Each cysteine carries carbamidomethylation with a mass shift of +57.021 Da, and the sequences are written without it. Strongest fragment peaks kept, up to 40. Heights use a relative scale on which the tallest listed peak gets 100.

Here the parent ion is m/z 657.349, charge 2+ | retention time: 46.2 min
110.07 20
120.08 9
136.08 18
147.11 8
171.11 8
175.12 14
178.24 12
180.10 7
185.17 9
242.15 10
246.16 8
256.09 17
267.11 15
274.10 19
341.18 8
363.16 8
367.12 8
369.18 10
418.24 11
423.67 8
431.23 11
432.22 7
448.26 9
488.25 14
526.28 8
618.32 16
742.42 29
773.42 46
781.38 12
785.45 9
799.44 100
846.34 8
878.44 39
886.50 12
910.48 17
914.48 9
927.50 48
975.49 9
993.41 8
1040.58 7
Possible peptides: {"DGTLQGPNIAATR": "90%"}
PTMs: none
Matched intensity: 50%
Neutral mass: 1312.683 Da
Order not shown by the fragments: D1-T3, P7-I9, A10-T12
Ion assignments:
- y1, 175.12
- y4, 418.24
- y7, 742.42
- y8, 799.44
- y9, 927.50
- y10, 1040.58
- b3, 274.10
- y9-NH3, 910.48
- b3-H2O, 256.09
- b4-H2O, 369.18
- b9-H2O, 878.44
- internal LQ, 242.15

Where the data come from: The sample analysed here came from Moorella thermoacetica ATCC 39073. Recorded for this sample: strain: ATCC 39073. Digestion enzyme: trypsin. MS/MS on Orbitrap Fusion Lumos, fragmentation by HCD.